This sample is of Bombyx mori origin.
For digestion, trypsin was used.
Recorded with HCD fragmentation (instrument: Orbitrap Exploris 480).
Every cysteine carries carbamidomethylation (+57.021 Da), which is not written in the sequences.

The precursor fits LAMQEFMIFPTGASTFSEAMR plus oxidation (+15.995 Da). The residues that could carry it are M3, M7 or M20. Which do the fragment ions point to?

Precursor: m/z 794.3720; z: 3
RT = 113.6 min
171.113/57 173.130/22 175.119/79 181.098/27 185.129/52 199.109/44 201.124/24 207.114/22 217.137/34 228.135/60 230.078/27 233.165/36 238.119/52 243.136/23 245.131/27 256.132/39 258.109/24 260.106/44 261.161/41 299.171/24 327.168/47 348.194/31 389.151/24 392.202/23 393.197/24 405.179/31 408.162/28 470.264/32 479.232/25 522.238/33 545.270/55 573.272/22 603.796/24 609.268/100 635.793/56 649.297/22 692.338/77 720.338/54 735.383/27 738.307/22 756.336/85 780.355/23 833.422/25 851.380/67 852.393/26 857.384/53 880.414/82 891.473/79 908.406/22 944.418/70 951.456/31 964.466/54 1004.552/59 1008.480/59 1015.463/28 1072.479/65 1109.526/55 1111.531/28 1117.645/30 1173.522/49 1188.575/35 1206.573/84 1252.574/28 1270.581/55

Site: M20. Peptide: LAMQEFMIFPTGASTFSEAM[Oxidation]R. There is a fit between y5 at 609.268, y6 at 756.336 and y8 at 944.418 and M20, and none between y5 at 609.268, y6 at 756.336 and y8 at 944.418 and M7. Compatible with y5 at 609.268, y6 at 756.336 and y8 at 944.418: M20. Not compatible: M3.

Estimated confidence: confident
Matched peaks:
* 609.268 = y5
* 756.336 = y6
* 1206.573 = y12-CH4SO
* 880.414 = y8-CH4SO
* 175.119 = y1
* 692.338 = y6-CH4SO
* 944.418 = y8
* 851.380 = b7
* 1072.479 = y10
* 1008.480 = y10-CH4SO
* 635.793 = y12^2+
* 1270.581 = y12
* 545.270 = y5-CH4SO
* 1109.526 = y11-CH4SO
* 964.466 = b8
* 720.338 = b6
* 857.384 = y7
* 185.129 = b2
* 238.119 = internal-PTG-H2O
* 1173.522 = y11
* 327.168 = internal-PTGA
* 256.132 = internal-PTG
* 522.238 = y4
* 951.456 = y9-CH4SO
* 405.179 = internal-QEF
* 1015.463 = y9
* 1111.531 = b9
* 1252.574 = y12-H2O
* 408.162 = internal-EFM
* 389.151 = internal-MQE
* 393.197 = y3
* 603.796 = y12-CH4SO^2+
* 392.202 = internal-FMI
* 573.272 = b5